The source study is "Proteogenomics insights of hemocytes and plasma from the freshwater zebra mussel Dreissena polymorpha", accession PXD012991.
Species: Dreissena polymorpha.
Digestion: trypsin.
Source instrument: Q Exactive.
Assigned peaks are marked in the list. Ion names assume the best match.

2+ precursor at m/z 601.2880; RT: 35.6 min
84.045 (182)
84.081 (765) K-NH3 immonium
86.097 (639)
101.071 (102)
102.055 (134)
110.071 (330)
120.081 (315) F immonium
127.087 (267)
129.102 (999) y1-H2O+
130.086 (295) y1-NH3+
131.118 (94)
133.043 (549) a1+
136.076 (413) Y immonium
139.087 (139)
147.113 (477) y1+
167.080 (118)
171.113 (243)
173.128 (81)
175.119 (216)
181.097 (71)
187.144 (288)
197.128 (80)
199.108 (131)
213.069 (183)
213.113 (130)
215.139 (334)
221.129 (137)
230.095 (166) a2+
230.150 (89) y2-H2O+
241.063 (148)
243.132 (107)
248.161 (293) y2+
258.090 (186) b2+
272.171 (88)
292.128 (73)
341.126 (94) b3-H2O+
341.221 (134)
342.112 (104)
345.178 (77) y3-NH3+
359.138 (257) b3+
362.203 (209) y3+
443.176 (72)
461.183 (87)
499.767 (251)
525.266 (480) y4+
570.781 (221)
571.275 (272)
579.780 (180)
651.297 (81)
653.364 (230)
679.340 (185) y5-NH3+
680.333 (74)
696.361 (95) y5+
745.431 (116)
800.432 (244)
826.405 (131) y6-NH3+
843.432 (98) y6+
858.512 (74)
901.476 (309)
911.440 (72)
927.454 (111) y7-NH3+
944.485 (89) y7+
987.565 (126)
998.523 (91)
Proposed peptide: C(cam)PTFK(carb)YNTK
How sure: 85%
Not ruled out: another sequence or form (15%)
Monoisotopic mass: 1200.5597 Da
Mass error: +1.4 ppm
Share of listed intensity explained: 47%
Bond coverage: 7 of 8
Neutral mass: 1200.561 Da